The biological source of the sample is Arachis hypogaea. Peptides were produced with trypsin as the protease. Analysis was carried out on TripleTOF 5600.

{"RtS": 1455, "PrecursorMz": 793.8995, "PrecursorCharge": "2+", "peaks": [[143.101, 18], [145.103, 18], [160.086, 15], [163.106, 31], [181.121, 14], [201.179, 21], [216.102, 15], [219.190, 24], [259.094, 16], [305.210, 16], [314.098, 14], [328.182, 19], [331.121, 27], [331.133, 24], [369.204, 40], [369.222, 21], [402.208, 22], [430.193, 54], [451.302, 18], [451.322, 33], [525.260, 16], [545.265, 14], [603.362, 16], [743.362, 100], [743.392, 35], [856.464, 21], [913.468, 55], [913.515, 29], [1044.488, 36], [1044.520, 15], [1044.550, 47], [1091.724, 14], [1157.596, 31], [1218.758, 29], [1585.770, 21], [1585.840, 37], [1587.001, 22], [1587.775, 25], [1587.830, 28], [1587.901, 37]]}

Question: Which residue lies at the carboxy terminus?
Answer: Arginine (R).

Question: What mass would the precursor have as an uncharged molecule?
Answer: The m/z less the proton mass (1.00728), all multiplied by 2, is 1585.784 Da.

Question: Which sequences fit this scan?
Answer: SQDVIMGLPTSPEGR
Match confidence: 99%

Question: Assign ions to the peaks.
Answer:
mz,ion
545.265,y(5)
743.362,y(7)
856.464,y(8)
913.468,y(9)
1044.520,y(10)
1157.596,y(11)
216.102,b(2)
331.121,b(3)
430.193,b(4)
314.098,b(3)-NH3
525.260,b(5)-H2O

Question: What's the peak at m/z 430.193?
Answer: mz=430.193; ion=b(4); description=the first 4 residues (SQDV), charge 1+

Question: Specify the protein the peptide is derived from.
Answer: Aminopeptidase (Ahy_A08g038721, A0A445BU74), residues 767 to 781 (not unique: other genes encoding it, 2).

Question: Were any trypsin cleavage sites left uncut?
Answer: Zero.